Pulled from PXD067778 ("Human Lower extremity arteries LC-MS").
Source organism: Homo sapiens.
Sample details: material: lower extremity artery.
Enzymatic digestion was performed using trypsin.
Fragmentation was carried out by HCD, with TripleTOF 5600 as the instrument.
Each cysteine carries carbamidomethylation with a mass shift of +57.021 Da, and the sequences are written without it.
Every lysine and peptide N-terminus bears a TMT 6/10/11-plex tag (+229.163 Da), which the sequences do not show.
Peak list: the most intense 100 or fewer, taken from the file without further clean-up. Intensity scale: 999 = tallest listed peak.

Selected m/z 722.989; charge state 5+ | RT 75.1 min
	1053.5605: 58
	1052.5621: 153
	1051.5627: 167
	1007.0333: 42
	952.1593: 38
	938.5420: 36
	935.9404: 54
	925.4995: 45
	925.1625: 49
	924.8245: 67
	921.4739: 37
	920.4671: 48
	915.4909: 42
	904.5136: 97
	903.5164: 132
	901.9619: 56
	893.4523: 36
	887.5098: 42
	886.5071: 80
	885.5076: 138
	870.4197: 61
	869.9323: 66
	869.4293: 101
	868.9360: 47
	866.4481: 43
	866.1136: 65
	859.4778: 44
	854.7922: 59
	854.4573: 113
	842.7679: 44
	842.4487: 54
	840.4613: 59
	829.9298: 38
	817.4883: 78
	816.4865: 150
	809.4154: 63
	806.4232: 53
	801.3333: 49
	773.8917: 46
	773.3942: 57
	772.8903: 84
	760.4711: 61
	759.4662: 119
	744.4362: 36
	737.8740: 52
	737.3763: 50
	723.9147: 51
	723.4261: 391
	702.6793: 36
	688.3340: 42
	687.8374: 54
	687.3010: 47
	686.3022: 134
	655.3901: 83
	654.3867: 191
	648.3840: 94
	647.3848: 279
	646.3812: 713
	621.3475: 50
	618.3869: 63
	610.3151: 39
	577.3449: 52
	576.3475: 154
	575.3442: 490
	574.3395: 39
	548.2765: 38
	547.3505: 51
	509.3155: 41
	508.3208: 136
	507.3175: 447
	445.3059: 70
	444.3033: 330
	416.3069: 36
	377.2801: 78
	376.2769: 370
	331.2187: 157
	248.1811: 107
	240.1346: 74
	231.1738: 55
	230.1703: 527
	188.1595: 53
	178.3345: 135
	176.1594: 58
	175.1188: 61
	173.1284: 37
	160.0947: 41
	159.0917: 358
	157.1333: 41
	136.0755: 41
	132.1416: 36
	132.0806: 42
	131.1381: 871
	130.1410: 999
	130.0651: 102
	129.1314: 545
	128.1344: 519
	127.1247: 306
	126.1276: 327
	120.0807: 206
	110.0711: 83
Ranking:
* TLMALGSLAVTKN(+0.98)DGHYRGDPNWFMK	0.65
* TLMALGSLAVTKNDGHYRGDPNWFMK at M+1	0.05
* another sequence or form	0.30
A deamidated peptide is hard to tell from a heavier isotope of the unmodified one.
Precursor neutral mass: 3609.909 Da
Ions assigned (first sequence): 110.0711 H immonium, 120.0807 F immonium, 126.1276 reporter ion, 127.1247 reporter ion, 128.1344 reporter ion, 129.1314 reporter ion, 130.1410 reporter ion, 131.1381 reporter ion, 132.1416 reporter ion iso1, 136.0755 Y immonium, 159.0917 W immonium, 160.0947 W immonium iso1, 230.1703 intact tag, 231.1738 intact tag iso1, 331.2187 b1, 376.2769 y1, 377.2801 y1 iso1, 416.3069 a2, 444.3033 b2, 445.3059 b2 iso1, 507.3175 y2, 508.3208 y2 iso1, 547.3505 a3, 574.3395 internal-TKN(+0.98), 575.3442 b3, 576.3475 b3 iso1, 618.3869 a4, 646.3812 b4, 647.3848 b4 iso1, 648.3840 b4 iso2, 654.3867 y3, 655.3901 y3 iso1, 759.4662 b5, 760.4711 b5 iso1, 816.4865 b6, 817.4883 b6 iso1, 840.4613 y4, 868.9360 y12(2+), 885.5076 b7-H2O, 886.5071 b7-H2O iso1, 887.5098 b7-H2O iso2, 903.5164 b7, 904.5136 b7 iso1, 1051.5627 y6, 1052.5621 y6 iso1, 1053.5605 y6 iso2